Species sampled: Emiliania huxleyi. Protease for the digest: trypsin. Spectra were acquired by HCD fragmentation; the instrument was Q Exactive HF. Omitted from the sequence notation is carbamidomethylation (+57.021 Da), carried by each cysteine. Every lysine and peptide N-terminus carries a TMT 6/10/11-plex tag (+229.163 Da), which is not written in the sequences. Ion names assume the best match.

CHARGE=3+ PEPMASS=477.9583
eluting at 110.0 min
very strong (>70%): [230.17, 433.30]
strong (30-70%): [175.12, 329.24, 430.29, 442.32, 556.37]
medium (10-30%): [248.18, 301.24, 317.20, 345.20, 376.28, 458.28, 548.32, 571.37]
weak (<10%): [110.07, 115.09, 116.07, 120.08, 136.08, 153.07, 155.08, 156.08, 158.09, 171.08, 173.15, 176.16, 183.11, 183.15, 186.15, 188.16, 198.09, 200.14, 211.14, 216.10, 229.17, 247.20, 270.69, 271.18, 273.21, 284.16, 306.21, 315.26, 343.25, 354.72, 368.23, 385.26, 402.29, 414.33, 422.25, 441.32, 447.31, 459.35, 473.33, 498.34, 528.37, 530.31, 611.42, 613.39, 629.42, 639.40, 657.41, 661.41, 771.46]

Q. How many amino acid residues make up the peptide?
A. Residues: 9.

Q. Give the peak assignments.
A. 198.09 is internal NT-H2O, 216.10 is internal NT, 230.17 is intact tag, 301.24 is a1, 329.24 is b1, 376.28 is y1, 414.33 is a2, 433.30 is y2, 442.32 is b2, 528.37 is a3, 530.31 is y3-H2O, 548.32 is y3, 556.37 is b3, 629.42 is a4, 639.40 is b4-H2O, 657.41 is b4, 661.41 is y4, 771.46 is b5

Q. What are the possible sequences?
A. VLNTNLDGK (prob. 99%)

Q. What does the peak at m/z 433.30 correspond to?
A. m/z: 433.30 | Ion: y2 | Description: the last 2 residues (GK), charge 1+

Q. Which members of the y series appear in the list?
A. y1, y2, y3 and y4.

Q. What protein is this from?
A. 40S ribosomal protein S18 (EMIHUDRAFT_438587, R1CYX9), residues 17 to 25.